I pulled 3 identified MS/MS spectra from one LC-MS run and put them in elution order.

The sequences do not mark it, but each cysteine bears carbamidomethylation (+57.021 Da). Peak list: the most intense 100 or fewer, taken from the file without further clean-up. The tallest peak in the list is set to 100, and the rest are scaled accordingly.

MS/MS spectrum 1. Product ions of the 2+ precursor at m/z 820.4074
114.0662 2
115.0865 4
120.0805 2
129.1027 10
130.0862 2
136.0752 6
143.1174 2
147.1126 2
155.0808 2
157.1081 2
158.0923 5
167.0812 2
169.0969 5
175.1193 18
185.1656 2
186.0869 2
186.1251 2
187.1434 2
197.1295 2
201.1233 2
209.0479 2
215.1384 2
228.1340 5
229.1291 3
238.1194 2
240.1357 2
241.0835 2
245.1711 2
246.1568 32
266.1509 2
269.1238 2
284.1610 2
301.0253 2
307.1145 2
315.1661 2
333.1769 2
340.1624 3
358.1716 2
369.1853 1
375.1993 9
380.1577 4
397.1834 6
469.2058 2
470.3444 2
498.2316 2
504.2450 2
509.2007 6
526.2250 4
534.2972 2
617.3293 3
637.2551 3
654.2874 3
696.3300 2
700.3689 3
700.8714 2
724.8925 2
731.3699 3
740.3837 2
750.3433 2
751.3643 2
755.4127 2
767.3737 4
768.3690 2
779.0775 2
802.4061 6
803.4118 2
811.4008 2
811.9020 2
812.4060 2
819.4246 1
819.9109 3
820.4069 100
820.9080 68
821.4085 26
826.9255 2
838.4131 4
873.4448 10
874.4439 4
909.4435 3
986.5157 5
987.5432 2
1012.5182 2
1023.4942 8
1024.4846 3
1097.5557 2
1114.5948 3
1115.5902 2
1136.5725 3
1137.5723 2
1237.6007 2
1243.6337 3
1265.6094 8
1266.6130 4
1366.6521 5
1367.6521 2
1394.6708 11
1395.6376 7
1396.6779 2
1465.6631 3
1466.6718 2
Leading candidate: [-17.0265]-QEREQLAANLEEAR (99%)
Modified residues: cyclisation to pyroglutamate on the N-terminus
Elemental formula: C67H110N22O26
Calculated monoisotopic mass: 1638.7962 Da
From protein: OmpA-like domain-containing protein (NITMOv2_2507, A0A0K2GD97)
Explained peaks:
y1-H2O: 157.11
y1-NH3: 158.09
y1: 175.12
int. AN: 186.09
int. NL: 228.13
y2-NH3: 229.13
b2: 241.08
y2: 246.16
y3-NH3: 358.17
a3: 369.19
y3: 375.20
b3-NH3: 380.16
b3: 397.18
a4: 498.23
y4: 504.25
b4-NH3: 509.20
b4: 526.23
y5: 617.33
b5-NH3: 637.26
b5: 654.29
y12++: 700.37
y12++ 13C: 700.87
y6: 731.37
b6-NH3: 750.34
b6: 767.37
y7: 802.41
y7 13C: 803.41
precursor-H2O++: 811.40
precursor-H2O++ 13C: 811.90
precursor-H2O++ 13C2: 812.41
precursor++: 820.41
precursor++ 13C: 820.91
precursor++ 13C2: 821.41
b7: 838.41
y8: 873.44
y8 13C: 874.44
b8: 909.44
y9: 986.52
b9: 1023.49
y10-NH3: 1097.56
y10: 1114.59
y10 13C: 1115.59
b10: 1136.57
b10 13C: 1137.57
y11: 1243.63
b11: 1265.61
b11 13C: 1266.61
b12: 1394.67

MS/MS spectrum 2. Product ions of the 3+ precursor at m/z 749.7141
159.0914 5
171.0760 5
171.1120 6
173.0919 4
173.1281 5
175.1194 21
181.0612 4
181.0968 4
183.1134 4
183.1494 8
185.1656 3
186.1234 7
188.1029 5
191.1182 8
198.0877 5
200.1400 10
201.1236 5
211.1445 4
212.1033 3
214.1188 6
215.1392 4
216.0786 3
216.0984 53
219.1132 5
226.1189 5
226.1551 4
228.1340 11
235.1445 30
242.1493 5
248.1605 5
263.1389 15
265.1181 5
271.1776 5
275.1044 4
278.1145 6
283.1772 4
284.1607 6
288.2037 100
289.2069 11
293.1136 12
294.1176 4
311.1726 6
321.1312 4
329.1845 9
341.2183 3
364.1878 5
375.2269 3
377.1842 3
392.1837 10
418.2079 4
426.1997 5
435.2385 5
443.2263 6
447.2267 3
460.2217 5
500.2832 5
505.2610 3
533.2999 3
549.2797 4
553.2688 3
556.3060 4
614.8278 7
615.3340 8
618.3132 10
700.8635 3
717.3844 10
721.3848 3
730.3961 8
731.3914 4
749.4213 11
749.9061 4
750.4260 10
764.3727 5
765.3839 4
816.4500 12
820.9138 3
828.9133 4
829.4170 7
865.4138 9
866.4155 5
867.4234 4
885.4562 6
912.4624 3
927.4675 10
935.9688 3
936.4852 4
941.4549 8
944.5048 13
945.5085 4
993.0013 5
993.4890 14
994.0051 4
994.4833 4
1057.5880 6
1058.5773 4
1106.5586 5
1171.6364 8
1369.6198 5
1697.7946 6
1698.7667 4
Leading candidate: VYNTIQQGDLRNDVMPDLR (99%)
Modified residues: none
Elemental formula: C95H155N29O32S
Calculated monoisotopic mass: 2246.1114 Da
From protein: Plastocyanin-like domain-containing protein (NITMOv2_3660, A0A0K2GHG0)
Explained peaks:
y1: 175.12
a2: 235.14
b2: 263.14
y2-NH3: 271.18
y2: 288.20
y2 13C: 289.21
int. NTI-H2O: 311.17
int. NTI: 329.18
b3: 377.18
b4-H2O: 460.22
y4: 500.28
y9-H2O++: 549.28
y10++: 614.83
y10++ 13C: 615.33
y12++: 700.86
y6: 730.40
y14++: 828.91
b7-H2O: 829.42
b15-H2O++: 865.41
y15++: 885.46
y16-NH3++: 927.47
y16++: 935.97
y8-H2O: 941.45
y17++: 993.00

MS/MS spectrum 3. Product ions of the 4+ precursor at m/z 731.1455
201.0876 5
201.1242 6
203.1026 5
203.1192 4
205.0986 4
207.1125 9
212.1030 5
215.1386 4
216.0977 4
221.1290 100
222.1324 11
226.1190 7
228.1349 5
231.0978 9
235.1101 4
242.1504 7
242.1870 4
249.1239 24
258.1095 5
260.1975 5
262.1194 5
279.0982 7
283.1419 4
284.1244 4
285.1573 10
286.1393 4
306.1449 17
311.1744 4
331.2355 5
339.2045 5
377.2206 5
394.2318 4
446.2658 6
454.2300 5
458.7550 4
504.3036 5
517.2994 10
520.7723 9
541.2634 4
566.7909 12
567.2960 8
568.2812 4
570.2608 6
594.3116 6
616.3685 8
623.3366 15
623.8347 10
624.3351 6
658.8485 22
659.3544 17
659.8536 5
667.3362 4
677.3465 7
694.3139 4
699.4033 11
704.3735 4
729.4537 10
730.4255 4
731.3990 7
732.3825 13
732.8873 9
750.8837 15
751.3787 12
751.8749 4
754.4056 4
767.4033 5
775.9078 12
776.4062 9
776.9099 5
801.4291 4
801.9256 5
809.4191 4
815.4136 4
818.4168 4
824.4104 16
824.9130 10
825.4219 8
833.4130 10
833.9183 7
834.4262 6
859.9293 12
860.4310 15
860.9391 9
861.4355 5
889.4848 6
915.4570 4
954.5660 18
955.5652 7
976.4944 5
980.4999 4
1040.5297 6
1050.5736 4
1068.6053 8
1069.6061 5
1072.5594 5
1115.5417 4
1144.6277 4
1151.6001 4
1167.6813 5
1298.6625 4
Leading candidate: TFGVQATEIKVEWGHAVNPQLVADALK (90%)
Modified residues: none
Elemental formula: C133H209N35O39
Calculated monoisotopic mass: 2920.5447 Da
From protein: Serine-glyoxylate transaminase (sgaA, A0A0K2GGS4)
Explained peaks:
a2: 221.13
a2 13C: 222.13
y2-H2O: 242.19
b2: 249.12
int. ADA: 258.11
y2: 260.20
int. GVQ: 285.16
int. VAD: 286.14
b3: 306.14
int. VNP: 311.17
y3: 331.24
int. PQL: 339.20
y4: 446.27
y5: 517.30
y6: 616.37
int. PQLVAD: 624.34
y7: 729.45
y15-NH3++: 801.43
y15-NH3++ 13C: 801.93
y9: 954.57
y9 13C: 955.57
y10: 1068.61
y10 13C: 1069.61
y11: 1167.68

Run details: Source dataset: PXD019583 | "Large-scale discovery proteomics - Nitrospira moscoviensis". The sample under study is from Nitrospira moscoviensis. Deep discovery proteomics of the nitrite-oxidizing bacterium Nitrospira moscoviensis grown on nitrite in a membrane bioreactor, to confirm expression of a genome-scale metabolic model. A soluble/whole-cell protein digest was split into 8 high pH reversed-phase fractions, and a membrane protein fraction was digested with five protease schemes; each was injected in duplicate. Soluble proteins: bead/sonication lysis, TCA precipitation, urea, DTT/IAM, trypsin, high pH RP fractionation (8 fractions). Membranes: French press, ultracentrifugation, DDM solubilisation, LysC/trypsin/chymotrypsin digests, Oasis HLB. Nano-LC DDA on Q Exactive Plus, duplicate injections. For digestion, trypsin was used.